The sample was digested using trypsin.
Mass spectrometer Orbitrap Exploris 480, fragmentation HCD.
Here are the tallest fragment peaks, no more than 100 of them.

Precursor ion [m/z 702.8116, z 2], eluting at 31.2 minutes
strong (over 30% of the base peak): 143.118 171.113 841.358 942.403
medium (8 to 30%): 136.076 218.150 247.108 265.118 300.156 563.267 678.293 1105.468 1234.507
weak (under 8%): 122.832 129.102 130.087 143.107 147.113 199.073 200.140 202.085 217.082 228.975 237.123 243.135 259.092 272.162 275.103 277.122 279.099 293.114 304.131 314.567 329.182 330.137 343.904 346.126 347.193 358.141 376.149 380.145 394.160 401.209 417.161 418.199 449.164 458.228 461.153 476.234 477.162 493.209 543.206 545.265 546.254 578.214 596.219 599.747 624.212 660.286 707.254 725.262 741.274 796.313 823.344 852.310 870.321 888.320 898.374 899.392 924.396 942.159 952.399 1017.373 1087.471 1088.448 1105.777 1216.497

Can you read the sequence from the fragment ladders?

The precursor m/z of 702.8116 at charge 2+ translates to a neutral mass of 1403.609 Da.

y ladder as read from the C-terminus, with water plus a proton (19.018) as the base:
y1 147.113: +128.095 = K
y2 218.150: +71.037 = A
y3 347.193: +129.043 = E
y4 476.234: +129.041 = E
y5 563.267: +87.033 = S
y6 678.293: +115.026 = D
y7 841.358: +163.065 = Y
y8 942.403: +101.045 = T
y9 1105.468: +163.065 = Y
y10 1234.507: +129.039 = E
MH+ - last y ion: 170.11 = maybe A + V, or G + L/I; order not shown

Reading from the N-terminal end, the b series starts at a proton (1.007):
b2 171.113: +170.106 = maybe A + V, or G + L/I; order not shown
b3 300.156: +129.043 = E

So far the sequence reads (170.106 Da)EYTYDSEEAK, with masses in place of the unread parts.

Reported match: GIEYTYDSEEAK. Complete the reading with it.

Gap 170.106 -> GI (170.106)
Whole peptide: calculated 1403.609 Da, measured 1403.609.

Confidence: 99%
Annotation:
mz,ion
147.113,y1
218.150,y2
347.193,y3
476.234,y4
563.267,y5
678.293,y6
841.358,y7
942.403,y8
1105.468,y9
1234.507,y10
171.113,b2
300.156,b3
129.102,y1-H2O
130.087,y1-NH3
200.140,y2-H2O
329.182,y3-H2O
458.228,y4-H2O
660.286,y6-H2O
823.344,y7-H2O
924.396,y8-H2O
1088.448,y9-NH3
1216.497,y10-H2O
546.254,b5-H2O
143.118,a2
272.162,a3
199.073,internal-SE-H2O
217.082,internal-SE
237.123,internal-YT-CO
243.135,internal-IE
247.108,internal-YT-H2O
259.092,internal-EE
265.118,internal-YT
275.103,internal-EY-H2O
279.099,internal-YD
293.114,internal-EY
346.126,internal-SEE
376.149,internal-EYT-H2O
380.145,internal-TYD
394.160,internal-EYT
417.161,internal-SEEA
461.153,internal-DSEE
543.206,internal-YTYD
136.076,immonium Y